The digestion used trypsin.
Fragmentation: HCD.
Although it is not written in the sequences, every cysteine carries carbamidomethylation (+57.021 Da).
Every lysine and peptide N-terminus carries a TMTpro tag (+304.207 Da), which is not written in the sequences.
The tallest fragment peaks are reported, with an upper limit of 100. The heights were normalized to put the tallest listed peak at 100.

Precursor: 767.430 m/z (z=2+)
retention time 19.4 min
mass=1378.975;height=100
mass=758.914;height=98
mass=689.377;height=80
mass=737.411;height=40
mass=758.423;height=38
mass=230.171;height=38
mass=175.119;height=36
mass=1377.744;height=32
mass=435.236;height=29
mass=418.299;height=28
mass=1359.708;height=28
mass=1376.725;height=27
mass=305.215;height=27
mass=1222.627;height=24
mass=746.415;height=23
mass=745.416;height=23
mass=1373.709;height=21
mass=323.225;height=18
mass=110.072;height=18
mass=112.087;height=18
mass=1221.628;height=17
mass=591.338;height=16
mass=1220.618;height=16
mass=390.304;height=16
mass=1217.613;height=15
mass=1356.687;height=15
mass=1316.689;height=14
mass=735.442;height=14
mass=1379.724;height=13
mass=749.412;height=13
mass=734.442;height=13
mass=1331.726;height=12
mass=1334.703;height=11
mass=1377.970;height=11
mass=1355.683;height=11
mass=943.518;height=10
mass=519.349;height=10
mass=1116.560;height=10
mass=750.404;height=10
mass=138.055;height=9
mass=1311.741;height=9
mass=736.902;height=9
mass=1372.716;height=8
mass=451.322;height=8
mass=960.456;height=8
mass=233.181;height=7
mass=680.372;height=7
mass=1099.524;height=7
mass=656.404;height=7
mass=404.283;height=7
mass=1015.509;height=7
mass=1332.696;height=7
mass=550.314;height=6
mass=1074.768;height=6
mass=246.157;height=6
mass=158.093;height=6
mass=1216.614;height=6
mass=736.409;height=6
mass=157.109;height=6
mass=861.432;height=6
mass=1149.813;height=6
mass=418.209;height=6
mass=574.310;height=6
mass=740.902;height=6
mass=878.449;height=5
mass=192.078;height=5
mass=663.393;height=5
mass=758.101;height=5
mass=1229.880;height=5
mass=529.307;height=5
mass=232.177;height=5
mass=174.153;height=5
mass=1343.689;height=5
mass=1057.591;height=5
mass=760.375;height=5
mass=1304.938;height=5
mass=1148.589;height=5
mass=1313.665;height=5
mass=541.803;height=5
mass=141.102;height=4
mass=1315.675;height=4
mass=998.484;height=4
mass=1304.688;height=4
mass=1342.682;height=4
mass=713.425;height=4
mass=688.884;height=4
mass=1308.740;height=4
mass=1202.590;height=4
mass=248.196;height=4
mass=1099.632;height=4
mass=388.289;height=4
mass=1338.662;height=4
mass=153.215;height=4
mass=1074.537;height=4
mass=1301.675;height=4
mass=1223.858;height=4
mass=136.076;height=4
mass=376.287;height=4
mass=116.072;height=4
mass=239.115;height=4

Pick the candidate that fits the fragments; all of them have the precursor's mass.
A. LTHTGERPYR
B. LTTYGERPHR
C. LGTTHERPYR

Option A, LTHTGERPYR.

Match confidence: almost certain
Marked peaks: 110.072 = imm(H) | 112.087 = imm(R-NH3) | 136.076 = imm(Y) | 157.109 = y1-H2O | 158.093 = y1-NH3 | 175.119 = y1 | 305.215 = intact tag | 390.304 = a1 | 418.209 = y3-NH3 | 418.299 = b1 | 435.236 = y3 | 519.349 = b2 | 541.803 = b7-NH3²⁺ | 550.314 = b7²⁺ | 574.310 = y4-NH3 | 591.338 = y4 | 656.404 = b3 | 680.372 = b9²⁺ | 758.423 = parent-H2O²⁺ | 758.914 = parent-NH3²⁺ | 760.375 = y6-NH3 | 878.449 = y7 | 943.518 = b6 | 998.484 = y8-NH3 | 1015.509 = y8 | 1099.524 = y9-NH3 | 1116.560 = y9